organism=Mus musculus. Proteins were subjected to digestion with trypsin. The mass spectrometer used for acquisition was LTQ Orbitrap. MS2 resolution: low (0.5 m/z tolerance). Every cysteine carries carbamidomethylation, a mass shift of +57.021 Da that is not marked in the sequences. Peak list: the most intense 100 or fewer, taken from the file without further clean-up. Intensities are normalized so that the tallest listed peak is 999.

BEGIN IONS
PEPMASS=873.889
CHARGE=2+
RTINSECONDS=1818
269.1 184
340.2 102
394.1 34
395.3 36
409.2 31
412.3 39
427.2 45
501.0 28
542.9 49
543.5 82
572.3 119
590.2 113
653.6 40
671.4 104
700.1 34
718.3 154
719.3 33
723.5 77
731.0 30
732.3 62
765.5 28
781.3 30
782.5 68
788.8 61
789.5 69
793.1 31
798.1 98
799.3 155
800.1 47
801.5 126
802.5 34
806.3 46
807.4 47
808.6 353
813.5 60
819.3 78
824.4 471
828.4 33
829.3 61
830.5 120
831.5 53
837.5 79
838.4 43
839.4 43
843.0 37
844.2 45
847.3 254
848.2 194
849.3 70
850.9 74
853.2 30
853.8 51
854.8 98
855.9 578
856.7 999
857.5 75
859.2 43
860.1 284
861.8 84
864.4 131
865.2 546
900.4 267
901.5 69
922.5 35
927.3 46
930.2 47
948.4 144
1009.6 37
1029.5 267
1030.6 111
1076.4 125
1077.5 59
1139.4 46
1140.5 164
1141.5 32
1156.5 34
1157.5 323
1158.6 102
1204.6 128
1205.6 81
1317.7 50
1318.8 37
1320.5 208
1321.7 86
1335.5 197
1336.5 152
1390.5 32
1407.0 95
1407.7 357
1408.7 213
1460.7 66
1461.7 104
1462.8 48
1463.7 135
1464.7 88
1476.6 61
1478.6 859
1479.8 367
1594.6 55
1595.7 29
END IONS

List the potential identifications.
- MHASYQETQQMQMK[Label:13C(6)] [99%]

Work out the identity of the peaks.
b2 269.1 | b3 340.2 | y3-NH3 395.3 | b4-H2O 409.2 | y3 412.3 | b4 427.2 | b5-H2O 572.3 | b5 590.2 | y5 671.4 | b6 718.3 | b6 isotope 719.3 | y6-H2O 781.3 | b13++ 798.1 | y6 or y13-H2O++ 799.3 | y13++ 808.6 | a7 819.3 | b7-H2O 829.3 | b7 847.3 | precursor-H2O++ 865.2 | y7 900.4 | y7 isotope 901.5 | b8 948.4 | y8 1029.5 | y8 isotope 1030.6 | b9 1076.4 | b9 isotope 1077.5 | y9-NH3 1140.5 | y9-NH3 isotope 1141.5 | y9 1157.5 | y9 isotope 1158.6 | b10 1204.6 | b10 isotope 1205.6 | y10 1320.5 | b11 1335.5 | b11 isotope 1336.5 | y11 1407.7 | y11 isotope 1408.7 | y12-H2O 1460.7 | y12-NH3 1461.7 | y12-NH3 isotope 1462.8 | b12 1463.7 | b12 isotope 1464.7 | y12 1478.6 | y12 isotope 1479.8 | b13 1594.6 | b13 isotope 1595.7

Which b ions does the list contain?
b2, b3, b4, b5, b6, b7, b8, b9, b10, b11, b12 and b13.

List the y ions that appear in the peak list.
y3, y5, y7, y8, y9, y10, y11, y12 and y13.

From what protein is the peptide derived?
Kinectin (Ktn1, Q61595), residues 397 to 410.

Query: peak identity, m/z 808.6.
The peak at m/z 808.6 is assigned to y13++, which represents the last 13 residues (HASYQETQQMQMK), charge 2+.